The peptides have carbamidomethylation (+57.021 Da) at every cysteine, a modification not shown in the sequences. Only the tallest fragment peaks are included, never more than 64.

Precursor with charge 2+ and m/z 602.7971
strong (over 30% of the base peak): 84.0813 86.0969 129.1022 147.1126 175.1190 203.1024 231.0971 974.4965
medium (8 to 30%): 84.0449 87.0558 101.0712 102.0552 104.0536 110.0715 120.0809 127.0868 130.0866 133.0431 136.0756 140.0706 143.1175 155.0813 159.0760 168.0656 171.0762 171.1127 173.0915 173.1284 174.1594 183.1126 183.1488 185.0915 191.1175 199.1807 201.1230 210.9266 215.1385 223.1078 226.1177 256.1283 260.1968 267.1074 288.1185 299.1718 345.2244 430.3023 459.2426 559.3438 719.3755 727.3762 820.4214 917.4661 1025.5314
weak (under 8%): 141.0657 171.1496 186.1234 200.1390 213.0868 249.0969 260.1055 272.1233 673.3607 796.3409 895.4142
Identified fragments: [(147.11, "y1"), (260.20, "y2"), (430.30, "y4"), (559.34, "y5"), (719.38, "y6"), (820.42, "y7"), (917.47, "y8"), (459.24, "y8^2+"), (974.50, "y9"), (231.10, "b2"), (288.12, "b3"), (129.10, "y1-H2O"), (130.09, "y1-NH3"), (213.09, "b2-H2O"), (203.10, "a2"), (256.13, "internal GPT"), (84.04, "imm(E-H2O)"), (84.08, "imm(K-NH3)"), (86.10, "imm(L/I)"), (102.06, "imm(E)"), (133.04, "imm(C(cam))")]
Likeliest peptide: TEGPTCEGIIK
Assignment confidence: 99%
Mods: only the fixed ones | Calculated mass: 1203.5805 Da | Precursor mass error: -0.7 ppm | Cleavages seen: 8 of 10 | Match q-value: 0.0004

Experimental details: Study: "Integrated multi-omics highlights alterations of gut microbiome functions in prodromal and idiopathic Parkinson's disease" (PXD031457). Sample conditions: organism: human gut metagenome; material: feces. Protein digestion was performed with trypsin. Instrument of acquisition: Q Exactive HF.